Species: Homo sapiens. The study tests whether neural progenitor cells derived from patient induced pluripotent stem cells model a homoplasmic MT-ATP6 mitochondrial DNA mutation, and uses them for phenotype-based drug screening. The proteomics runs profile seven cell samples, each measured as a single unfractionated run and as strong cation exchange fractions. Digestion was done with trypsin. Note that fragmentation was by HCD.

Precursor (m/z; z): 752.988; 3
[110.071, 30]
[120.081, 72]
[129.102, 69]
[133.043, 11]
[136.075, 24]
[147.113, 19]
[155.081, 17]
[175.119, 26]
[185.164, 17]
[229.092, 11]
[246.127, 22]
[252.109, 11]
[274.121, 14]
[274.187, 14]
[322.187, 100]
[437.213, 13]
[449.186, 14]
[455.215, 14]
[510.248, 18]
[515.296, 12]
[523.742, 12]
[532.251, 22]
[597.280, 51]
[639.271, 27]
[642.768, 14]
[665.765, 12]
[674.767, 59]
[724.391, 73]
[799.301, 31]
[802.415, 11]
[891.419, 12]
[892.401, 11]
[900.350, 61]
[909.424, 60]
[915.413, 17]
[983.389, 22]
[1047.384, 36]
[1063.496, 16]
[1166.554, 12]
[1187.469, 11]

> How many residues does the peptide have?
It has 19 residues.

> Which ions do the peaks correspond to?
175.119 is y1; 322.187 is y2; 437.213 is y3; 639.271 is y5; 799.301 is y6; 900.350 is y7; 1047.384 is y8; 674.767 is y11^2; 274.121 is b2; 510.248 is b4; 597.280 is b5; 909.424 is b8; 455.215 is b8^2; 1063.496 is b10; 532.251 is b10^2; 983.389 is y8-CH4SO; 1187.469 is y10-CH4SO; 642.768 is y11-CH4SO^2; 665.765 is y11-H2O^2; 891.419 is b8-H2O; 892.401 is b8-NH3; 523.742 is b10-NH3^2; 133.043 is a1; 246.127 is a2; 155.081 is internal PG; 449.186 is internal PGFM[Oxidation]; 110.071 is Imm-H; 120.081 is Imm-F

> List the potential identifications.
C[Carbamidomethyl]IVHSPTNPGFM[Oxidation]TC[Carbamidomethyl]SDDFR
Assignment confidence: firm
Alternatives: none

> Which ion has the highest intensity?
For m/z 322.187, the assignment is y2: the last 2 residues (FR), charge 1+.

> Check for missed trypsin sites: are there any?
Zero.

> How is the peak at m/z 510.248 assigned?
m/z 510.248 corresponds to b4, i.e. the first 4 residues (CIVH), charge 1+.